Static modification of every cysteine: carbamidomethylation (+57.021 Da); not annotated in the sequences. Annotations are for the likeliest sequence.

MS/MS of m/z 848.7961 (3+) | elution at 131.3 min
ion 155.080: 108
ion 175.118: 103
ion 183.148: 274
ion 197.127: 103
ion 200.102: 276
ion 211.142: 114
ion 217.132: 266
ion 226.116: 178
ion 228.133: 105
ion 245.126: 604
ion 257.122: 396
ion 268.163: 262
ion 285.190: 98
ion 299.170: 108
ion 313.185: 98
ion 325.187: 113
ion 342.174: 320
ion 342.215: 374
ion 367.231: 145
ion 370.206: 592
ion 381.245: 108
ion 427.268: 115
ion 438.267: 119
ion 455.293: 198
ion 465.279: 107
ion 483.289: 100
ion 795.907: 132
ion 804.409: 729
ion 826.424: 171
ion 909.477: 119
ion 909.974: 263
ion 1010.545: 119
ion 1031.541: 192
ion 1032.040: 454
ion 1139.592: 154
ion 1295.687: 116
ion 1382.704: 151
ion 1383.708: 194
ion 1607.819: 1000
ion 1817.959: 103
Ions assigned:
1607.819: y(14)
804.409: y(14)^2+
245.126: PF internal
370.206: b(5)
1032.040: y(18)^2+ 13C
200.102: b(3)
183.148: IP-CO internal
217.132: PF-CO internal
268.163: GIP internal
455.293: a(6)
1383.708: y(12) 13C
1031.541: y(18)^2+
226.116: PQ internal
826.424: y(6)
1139.592: y(9)
1382.704: y(12)
1010.545: y(8)
909.477: y(16)^2+
1295.687: y(11)
211.142: IP internal
381.245: IGIP internal
465.279: b(6)-H2O
1817.959: y(16)
175.118: y(1)
483.289: b(6)
313.185: b(4)
285.190: a(4)
Peptide call: GAAIGIPFPIPQSGVEAIWNHTLR, 99%
Modifications: none; Formula: C118H182N32O31; Monoisotopic mass: 2543.3649 Da; Share of listed intensity explained: 74%; Cleavages seen: 12 of 23; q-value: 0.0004; Observed mass: 2543.366 Da; Order not fixed by the main ion series: G1-A3, P7-F8, P9-I10, P11-Q12, G14-V15, A17-I18, W19-L23

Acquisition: Protease: trypsin. Instrument used: Q Exactive.